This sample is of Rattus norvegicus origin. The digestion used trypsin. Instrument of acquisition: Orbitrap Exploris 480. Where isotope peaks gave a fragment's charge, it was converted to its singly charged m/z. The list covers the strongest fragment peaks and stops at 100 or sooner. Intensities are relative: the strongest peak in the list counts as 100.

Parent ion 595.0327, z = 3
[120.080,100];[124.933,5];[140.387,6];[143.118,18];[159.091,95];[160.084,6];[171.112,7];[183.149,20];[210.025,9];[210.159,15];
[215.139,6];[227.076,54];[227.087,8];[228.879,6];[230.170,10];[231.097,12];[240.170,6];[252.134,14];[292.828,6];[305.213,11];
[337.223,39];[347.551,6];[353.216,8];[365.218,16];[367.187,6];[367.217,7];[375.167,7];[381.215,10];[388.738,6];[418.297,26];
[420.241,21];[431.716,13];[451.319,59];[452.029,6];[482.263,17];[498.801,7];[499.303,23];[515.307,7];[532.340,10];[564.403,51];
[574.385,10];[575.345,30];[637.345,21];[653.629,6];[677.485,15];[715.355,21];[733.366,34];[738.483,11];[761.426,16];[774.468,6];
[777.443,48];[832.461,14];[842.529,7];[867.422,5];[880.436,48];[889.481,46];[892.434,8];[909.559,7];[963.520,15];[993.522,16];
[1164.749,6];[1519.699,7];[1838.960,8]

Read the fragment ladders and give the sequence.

With a charge of 3+, the precursor at m/z 595.0327 amounts to 1782.076 Da as a neutral molecule.

Stepping through the y ions from the C-terminus, beginning from water plus a proton (19.018):
y1 451.319: +432.301 = K(+304.21)
y2 564.403: +113.084 = L/I
y3 677.485: +113.082 = L/I
Gap from the last y ion to MH+: 1105.60 = an unassigned stretch

Here is the b series, read from the N-terminus and starting from a proton (1.007):
b1 420.241: +419.234 = D with the terminal +304.21
b(n) 733.366: +313.125 = an unassigned stretch
b(n) 880.436: +147.070 = F
b(n) 993.522: +113.086 = L/I

Given the precursor mass, the b ion at 993.522 and the y ion at 677.485 break bonds that are 113.08 apart: L/I

These singly charged ions give only part of the sequence: [+304.2071]-D<gap 313.125>FLLLLK[+304.2071]. L is written for L/I.

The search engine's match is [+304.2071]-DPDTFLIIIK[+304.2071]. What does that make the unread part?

313.125 = PDT (calculated 313.127)
Total: 1782.079 Da calculated, 1782.076 Da from the precursor.

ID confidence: near certain, 99%
Peak labels: 451.319 (y1+); 564.403 (y2+); 677.485 (y3+); 420.241 (b1+); 733.366 (b4+); 880.436 (b5+); 993.522 (b6+); 715.355 (b4-H2O+); 120.080 (imm F); 305.213 (whole tag)